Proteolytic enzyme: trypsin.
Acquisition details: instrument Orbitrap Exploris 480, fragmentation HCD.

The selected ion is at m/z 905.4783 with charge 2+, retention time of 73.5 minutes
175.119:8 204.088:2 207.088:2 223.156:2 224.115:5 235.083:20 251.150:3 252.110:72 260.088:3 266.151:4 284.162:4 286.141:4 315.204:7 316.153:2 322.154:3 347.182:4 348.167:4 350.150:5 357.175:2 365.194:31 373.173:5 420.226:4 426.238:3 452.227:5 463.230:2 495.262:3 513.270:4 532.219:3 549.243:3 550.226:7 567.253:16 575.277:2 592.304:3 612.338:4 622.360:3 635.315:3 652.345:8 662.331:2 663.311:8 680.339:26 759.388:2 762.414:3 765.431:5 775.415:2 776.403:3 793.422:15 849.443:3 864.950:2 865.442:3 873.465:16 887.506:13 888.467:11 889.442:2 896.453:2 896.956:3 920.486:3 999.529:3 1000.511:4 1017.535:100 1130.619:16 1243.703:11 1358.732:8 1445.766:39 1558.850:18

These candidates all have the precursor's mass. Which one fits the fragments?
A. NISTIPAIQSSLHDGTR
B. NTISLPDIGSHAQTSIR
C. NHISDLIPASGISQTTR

Pick C, NHISDLIPASGISQTTR. For the b and y ions, the match counts are 1 for A, 1 for B and 18 for C.

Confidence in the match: 99%
Assignments: 1017.535 [y10], 252.110 [b2], 1445.766 [y14], 365.194 [b3], 680.339 [b6], 235.083 [b2-NH3], 1558.850 [y15], 1130.619 [y11], 567.253 [b5], 793.422 [b7], 1243.703 [y12], 1358.732 [y13], 175.119 [y1], 663.311 [b6-NH3], 652.345 [a6], 550.226 [b5-NH3], 452.227 [b4], 224.115 [a2], 765.431 [a7], 513.270 [int(PASGIS)], 1000.511 [y10-NH3], 348.167 [b3-NH3], 347.182 [b3-H2O], 776.403 [b7-NH3], 849.443 [y8], 622.360 [y12++], 999.529 [y10-H2O], 592.304 [y5], 920.486 [y9], 762.414 [y7], 426.238 [int(PASGI)], 251.150 [int(HI)], 549.243 [b5-H2O], 223.156 [int(HI-CO)], 575.277 [y5-NH3], 759.388 [b15-NH3++], 662.331 [b6-H2O], 775.415 [b7-H2O], 316.153 [int(ISD)]